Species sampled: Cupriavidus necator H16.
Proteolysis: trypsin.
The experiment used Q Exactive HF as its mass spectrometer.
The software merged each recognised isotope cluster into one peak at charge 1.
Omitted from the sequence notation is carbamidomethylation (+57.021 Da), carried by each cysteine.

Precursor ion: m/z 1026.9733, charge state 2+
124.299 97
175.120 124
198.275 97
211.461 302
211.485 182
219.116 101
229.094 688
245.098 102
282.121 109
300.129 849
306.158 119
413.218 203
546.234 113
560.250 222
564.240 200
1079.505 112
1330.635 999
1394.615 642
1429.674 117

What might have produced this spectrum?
{"NNAIM(+15.99)VPM(+15.99)ASVLTDEEMR": "99%"}

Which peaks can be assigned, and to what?
175.120: y1
306.158: y2
564.240: y4
1079.505: y9
1394.615: y12
229.094: b2
300.129: b3
413.218: b4
560.250: b5
546.234: y4-H2O
1330.635: y12-CH4SO
282.121: b3-H2O